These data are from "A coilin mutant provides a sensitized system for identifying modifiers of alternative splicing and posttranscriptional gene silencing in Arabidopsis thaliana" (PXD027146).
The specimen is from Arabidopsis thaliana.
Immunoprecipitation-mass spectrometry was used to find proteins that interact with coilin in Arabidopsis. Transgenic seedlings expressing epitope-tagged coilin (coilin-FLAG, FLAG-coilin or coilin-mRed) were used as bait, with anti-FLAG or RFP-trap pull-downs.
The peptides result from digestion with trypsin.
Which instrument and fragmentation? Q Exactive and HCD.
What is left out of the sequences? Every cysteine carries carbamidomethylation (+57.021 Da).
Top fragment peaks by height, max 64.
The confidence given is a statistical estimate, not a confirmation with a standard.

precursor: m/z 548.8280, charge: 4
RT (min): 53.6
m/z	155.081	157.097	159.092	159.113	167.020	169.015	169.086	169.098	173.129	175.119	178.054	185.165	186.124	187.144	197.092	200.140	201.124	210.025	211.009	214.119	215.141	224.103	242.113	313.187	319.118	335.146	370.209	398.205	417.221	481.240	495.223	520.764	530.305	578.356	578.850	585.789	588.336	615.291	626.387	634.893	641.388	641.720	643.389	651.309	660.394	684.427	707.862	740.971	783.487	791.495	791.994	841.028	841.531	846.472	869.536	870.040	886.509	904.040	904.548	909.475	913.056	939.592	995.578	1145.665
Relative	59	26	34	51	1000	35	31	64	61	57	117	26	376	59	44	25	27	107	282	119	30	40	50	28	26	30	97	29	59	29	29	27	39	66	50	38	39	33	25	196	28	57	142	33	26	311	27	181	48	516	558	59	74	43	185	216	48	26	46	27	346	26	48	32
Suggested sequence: NVGPSGVTIVIIRKDLIGNAR [secure, 99%]
Modified residues: none
Chemical formula: C96H170N30O28
Theoretical neutral mass: 2191.2801 Da
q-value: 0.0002
Precursor neutral mass: 2191.283 Da
Residues whose order the peaks leave open: N1-V2, I12-R13, K14-D15, G18-A20
Interpreted peaks: y1+ +R 175.119; y4+ +GNA 417.221; y5+ +I 530.305; y6+ +L 643.389; y8+ +KD 886.509; y10++ +IR 578.356; y11++ +I 634.893; y12++ +V 684.427; y13++ +I 740.971; y14++ +T 791.495; y15++ +V 841.028; y16++ +G 869.536; y17++ +S 913.056; y18+++ +P 641.388; y19+++ +G 660.394; b2+ +NV 214.119; y11-NH3++ 626.387; y17-NH3++ 904.548; b2-NH3+ 197.092; b6-NH3+ 495.223; a2+ 186.124; internal GP 155.081; internal VG 157.097; internal VT-CO 173.129; internal TI-CO 187.144; internal VT 201.124; internal TI 215.141; internal GPS-H2O 224.103; internal GPS 242.113; y18+++ isotope 641.720; y14++ isotope 791.994; y15++ isotope 841.531; y16++ isotope 870.040